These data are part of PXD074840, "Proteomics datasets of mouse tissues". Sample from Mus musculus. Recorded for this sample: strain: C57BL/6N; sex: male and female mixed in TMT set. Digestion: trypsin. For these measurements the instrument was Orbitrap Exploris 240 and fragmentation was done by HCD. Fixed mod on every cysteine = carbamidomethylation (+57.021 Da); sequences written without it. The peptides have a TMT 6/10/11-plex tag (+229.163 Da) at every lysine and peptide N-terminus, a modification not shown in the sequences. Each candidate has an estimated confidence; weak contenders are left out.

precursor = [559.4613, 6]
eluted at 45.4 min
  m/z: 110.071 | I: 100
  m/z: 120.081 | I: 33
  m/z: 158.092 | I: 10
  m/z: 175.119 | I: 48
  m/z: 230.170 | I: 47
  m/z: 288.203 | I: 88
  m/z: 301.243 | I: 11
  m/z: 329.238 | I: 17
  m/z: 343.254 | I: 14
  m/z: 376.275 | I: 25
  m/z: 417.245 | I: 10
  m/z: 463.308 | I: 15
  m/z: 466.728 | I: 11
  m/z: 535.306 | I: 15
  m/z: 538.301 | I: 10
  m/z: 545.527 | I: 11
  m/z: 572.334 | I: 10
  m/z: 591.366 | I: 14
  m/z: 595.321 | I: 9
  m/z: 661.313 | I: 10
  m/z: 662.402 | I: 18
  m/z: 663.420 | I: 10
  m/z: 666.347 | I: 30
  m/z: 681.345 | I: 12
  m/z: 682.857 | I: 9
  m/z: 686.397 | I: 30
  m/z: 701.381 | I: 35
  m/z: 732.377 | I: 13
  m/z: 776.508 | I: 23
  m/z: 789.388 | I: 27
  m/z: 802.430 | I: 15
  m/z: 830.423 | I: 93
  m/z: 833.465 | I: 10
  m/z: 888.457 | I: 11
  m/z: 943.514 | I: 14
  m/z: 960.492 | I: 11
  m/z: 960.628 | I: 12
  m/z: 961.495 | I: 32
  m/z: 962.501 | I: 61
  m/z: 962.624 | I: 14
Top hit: VLEDFVEIHGKHNERQDDHGYISR
P(correct): 90%
Mods: only the fixed ones; Elemental formula: C141[13C]8H229N41[15N]2O45; Monoisotopic mass: 3350.7162 Da; Bond coverage: 7 of 23; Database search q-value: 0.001; Protein's organism: Mus musculus
Ions assigned:
  m/z: 110.071 | I: 100 "immonium H"
  m/z: 120.081 | I: 33 "immonium F"
  m/z: 158.092 | I: 10 "y(1)-NH3"
  m/z: 175.119 | I: 48 "y(1)"
  m/z: 230.170 | I: 47 "intact tag"
  m/z: 288.203 | I: 88 "unassigned"
  m/z: 301.243 | I: 11 "a(1)"
  m/z: 329.238 | I: 17 "b(1)"
  m/z: 343.254 | I: 14 "unassigned"
  m/z: 376.275 | I: 25 "unassigned"
  m/z: 417.245 | I: 10 "unassigned"
  m/z: 463.308 | I: 15 "unassigned"
  m/z: 466.728 | I: 11 "unassigned"
  m/z: 535.306 | I: 15 "unassigned"
  m/z: 538.301 | I: 10 "y(4)"
  m/z: 545.527 | I: 11 "unassigned"
  m/z: 572.334 | I: 10 "unassigned"
  m/z: 591.366 | I: 14 "unassigned"
  m/z: 595.321 | I: 9 "y(5)"
  m/z: 661.313 | I: 10 "unassigned"
  m/z: 662.402 | I: 18 "unassigned"
  m/z: 663.420 | I: 10 "unassigned"
  m/z: 666.347 | I: 30 "unassigned"
  m/z: 681.345 | I: 12 "unassigned"
  m/z: 682.857 | I: 9 "unassigned"
  m/z: 686.397 | I: 30 "b(4)"
  m/z: 701.381 | I: 35 "unassigned"
  m/z: 732.377 | I: 13 "y(6)"
  m/z: 776.508 | I: 23 "unassigned"
  m/z: 789.388 | I: 27 "unassigned"
  m/z: 802.430 | I: 15 "unassigned"
  m/z: 830.423 | I: 93 "unassigned"
  m/z: 833.465 | I: 10 "b(5)"
  m/z: 888.457 | I: 11 "unassigned"
  m/z: 943.514 | I: 14 "unassigned"
  m/z: 960.492 | I: 11 "unassigned"
  m/z: 960.628 | I: 12 "unassigned"
  m/z: 961.495 | I: 32 "unassigned"
  m/z: 962.501 | I: 61 "unassigned"
  m/z: 962.624 | I: 14 "unassigned"
Looks chimeric with: VGWEELR, 2+, precursor 559.31. Ions: 288.20 y(2); 417.25 y(3); 701.38 b(4); 789.39 y(6); 830.42 b(5); 943.51 b(6)